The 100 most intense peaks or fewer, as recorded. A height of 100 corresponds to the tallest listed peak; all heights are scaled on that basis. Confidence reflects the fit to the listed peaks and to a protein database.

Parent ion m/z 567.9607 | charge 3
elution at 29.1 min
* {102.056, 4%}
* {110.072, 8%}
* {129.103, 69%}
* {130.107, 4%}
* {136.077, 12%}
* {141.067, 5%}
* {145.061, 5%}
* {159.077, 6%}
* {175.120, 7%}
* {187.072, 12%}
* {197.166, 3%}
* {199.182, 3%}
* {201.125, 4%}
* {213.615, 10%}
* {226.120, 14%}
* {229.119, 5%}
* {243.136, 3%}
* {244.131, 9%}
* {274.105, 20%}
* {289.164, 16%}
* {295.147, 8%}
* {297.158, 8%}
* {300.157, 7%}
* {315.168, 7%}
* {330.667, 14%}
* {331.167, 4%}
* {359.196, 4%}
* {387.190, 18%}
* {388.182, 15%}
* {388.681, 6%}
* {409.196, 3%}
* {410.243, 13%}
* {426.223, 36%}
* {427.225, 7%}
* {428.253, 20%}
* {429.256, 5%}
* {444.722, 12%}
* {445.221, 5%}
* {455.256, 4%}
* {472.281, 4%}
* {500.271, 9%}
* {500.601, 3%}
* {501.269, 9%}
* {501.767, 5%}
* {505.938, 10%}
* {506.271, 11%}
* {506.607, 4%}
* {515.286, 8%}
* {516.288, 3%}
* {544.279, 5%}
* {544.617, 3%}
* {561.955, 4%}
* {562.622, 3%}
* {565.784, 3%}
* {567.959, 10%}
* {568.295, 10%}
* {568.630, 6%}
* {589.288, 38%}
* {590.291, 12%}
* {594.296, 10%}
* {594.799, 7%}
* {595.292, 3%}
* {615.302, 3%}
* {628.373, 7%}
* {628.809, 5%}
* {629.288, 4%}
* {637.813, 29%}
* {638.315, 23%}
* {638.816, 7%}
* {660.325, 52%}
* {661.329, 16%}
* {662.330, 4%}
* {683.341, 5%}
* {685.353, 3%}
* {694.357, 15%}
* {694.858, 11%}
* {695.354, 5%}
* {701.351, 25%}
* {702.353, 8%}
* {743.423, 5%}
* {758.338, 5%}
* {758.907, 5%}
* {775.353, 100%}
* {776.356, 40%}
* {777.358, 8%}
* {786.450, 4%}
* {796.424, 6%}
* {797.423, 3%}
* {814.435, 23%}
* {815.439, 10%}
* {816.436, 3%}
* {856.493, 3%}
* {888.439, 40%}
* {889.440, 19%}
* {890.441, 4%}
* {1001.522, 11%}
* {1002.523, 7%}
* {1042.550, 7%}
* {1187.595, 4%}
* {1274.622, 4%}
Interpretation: ADKLSGELLDAYHNR - 99%
Modifications: none
Theoretical neutral mass: 1700.8482 Da
Precursor error: +7.1 ppm
Explained intensity: 85%
Backbone bonds with an ion: 14 of 14
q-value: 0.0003
Source protein: Small ribosomal subunit protein uS7 (rpsG, A0A4P6HMJ3)
Protein positions: 117-131
Precursor neutral mass: 1700.860 Da
Termini: one end was not made by the enzyme
Fragment assignments: immonium E (102.056) | immonium H (110.072) | immonium Y (136.077) | int(SG) (145.061) | a2 (159.077) | y1 (175.120) | b2 (187.072) | int(LS) (201.125) | y3^2 (213.615) | int(LD) (229.119) | int(EL) (243.136) | int(DK) (244.131) | int(SGE) (274.105) | y2 (289.164) | y4^2 (295.147) | b3-18 (297.158) | int(GEL) (300.157) | b3 (315.168) | y5^2 (330.667) | y5^2 13C (331.167) | int(LSGE) (387.190) | y6^2 (388.182) | y6^2 13C (388.681) | y3-17 (409.196) | b4-18 (410.243) | y3 (426.223) | y3 13C (427.225) | b4 (428.253) | b4 13C (429.256) | y7^2 (444.722) | y7^2 13C (445.221) | b9-18^2 (455.256) | y13^3 (505.938) | y13^3 13C (506.271) | y13^3 13C2 (506.607) | b5 (515.286) | b5 13C (516.288) | y14^3 (544.279) | y14^3 13C (544.617) | precursor-18^3 (561.955) | y9^2 (565.784) | precursor^3 (567.959) | precursor^3 13C (568.295) | precursor^3 13C2 (568.630) | y4 (589.288) | y4 13C (590.291) | y10^2 (594.296) | y10^2 13C (594.799) | y11-18^2 (628.809) | y11^2 (637.813) | y11^2 13C (638.315) | y11^2 13C2 (638.816) | y5 (660.325) | y5 13C (661.329) | y5 13C2 (662.330) | b7-18 (683.341) | y12-18^2 (685.353) | y12^2 (694.357) | y12^2 13C (694.858) | y12^2 13C2 (695.354) | b7 (701.351) | b7 13C (702.353) | y6 (775.353) | y6 13C (776.356) | y6 13C2 (777.358) | b8-18 (796.424) | b8-18 13C (797.423) | b8 (814.435) | b8 13C (815.439) | b8 13C2 (816.436) | y7 (888.439) | y7 13C (889.440) | y7 13C2 (890.441) | y8 (1001.522) | y8 13C (1002.523) | b10 (1042.550) | y10 (1187.595) | y11 (1274.622)

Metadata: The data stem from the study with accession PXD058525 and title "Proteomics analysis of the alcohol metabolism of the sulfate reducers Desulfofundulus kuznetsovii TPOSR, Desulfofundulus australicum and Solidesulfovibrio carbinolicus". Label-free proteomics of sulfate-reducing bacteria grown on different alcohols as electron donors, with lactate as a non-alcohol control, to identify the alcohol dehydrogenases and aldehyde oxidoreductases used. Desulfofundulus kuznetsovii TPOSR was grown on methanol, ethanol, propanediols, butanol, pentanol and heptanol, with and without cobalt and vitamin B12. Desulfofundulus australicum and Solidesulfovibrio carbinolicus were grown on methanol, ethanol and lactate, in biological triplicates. Experimental condition: material: cells; genotype: wild type; treatment: electron donor: ethanol; dose: 20 mM; medium: sulfate basal medium with cobalt and vitamin B12; time: mid-exponential phase. Cleaved with trypsin. Note that the data were acquired on Orbitrap Exploris 480 with HCD fragmentation.